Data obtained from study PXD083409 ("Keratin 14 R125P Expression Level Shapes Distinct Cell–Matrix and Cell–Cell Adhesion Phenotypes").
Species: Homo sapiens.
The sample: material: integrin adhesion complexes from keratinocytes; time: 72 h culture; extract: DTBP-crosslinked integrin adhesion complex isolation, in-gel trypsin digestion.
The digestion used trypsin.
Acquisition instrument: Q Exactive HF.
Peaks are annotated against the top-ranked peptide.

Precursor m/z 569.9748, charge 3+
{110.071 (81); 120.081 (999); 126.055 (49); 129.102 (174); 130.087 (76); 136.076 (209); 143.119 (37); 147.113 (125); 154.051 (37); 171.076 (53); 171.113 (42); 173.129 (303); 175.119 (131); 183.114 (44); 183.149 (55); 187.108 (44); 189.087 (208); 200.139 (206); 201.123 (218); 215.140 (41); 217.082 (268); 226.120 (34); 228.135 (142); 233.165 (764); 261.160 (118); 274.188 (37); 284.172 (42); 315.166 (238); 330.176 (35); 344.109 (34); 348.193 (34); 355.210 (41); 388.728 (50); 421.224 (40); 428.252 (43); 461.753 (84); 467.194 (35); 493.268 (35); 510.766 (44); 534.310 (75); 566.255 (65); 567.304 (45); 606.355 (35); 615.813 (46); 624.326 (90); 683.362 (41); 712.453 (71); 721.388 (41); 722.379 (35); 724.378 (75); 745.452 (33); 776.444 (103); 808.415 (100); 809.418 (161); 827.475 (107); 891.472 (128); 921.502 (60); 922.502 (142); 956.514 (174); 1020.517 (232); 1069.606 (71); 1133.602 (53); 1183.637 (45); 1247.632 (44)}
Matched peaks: 175.119 [y1 +R]; 274.188 [y2 +V]; 421.224 [y3 +M(+15.99)]; 534.310 [y4 +L]; 776.444 [y6 +GK(+57.02)]; 388.728 [y6++]; 891.472 [y7 +D]; 1020.517 [y8 +E]; 510.766 [y8++]; 1133.602 [y9 +I]; 567.304 [y9++]; 1247.632 [y10 +N]; 624.326 [y10++]; 724.378 [y12++ +SL]; 261.160 [b2 +FI]; 348.193 [b3 +S]; 712.453 [y6-CH4SO]; 827.475 [y7-CH4SO]; 956.514 [y8-CH4SO]; 1069.606 [y9-CH4SO]; 615.813 [y10-NH3++]; 233.165 [a2]; 173.129 [int(IS-CO)]; 183.114 [int(IS-H2O)]; 200.139 [int(LN-CO)]; 201.123 [int(IS)]; 228.135 [int(LN)]; 315.166 [int(SLN)]; 428.252 [int(ISLN)]; 120.081 [immonium F]
Best hit: FISLNIEDGK(+57.02)LM(+15.99)VR
Conf.: 0.75